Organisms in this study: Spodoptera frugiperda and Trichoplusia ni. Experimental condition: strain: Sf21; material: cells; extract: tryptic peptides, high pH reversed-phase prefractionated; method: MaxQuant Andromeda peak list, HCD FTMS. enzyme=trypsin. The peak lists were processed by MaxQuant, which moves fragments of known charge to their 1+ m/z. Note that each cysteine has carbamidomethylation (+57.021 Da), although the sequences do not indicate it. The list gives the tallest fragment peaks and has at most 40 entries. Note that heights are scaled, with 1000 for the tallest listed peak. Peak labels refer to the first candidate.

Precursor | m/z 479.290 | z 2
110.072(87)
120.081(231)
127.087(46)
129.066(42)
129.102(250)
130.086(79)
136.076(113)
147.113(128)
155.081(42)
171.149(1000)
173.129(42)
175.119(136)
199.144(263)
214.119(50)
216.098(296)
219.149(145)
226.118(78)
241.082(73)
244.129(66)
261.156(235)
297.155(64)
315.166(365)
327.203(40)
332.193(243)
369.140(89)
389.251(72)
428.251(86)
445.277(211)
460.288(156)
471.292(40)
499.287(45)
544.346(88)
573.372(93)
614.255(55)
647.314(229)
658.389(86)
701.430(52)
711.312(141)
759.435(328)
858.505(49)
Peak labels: 147.11 [y1], 261.16 [y2], 332.19 [y3], 445.28 [y4], 544.35 [y5], 658.39 [y6], 759.44 [y7], 858.51 [y8], 199.14 [b2], 129.10 [y1-H2O], 130.09 [y1-NH3], 244.13 [y2-NH3], 315.17 [y3-NH3], 428.25 [y4-NH3], 171.15 [a2], 214.12 [int. NV], 216.10 [int. TN], 327.20 [int. NVL]
Peptide matches: {"VVTNVLANK": "99%"}
Matched intensity: 65%
Observed mass: 956.565 Da
Order taken from the database: none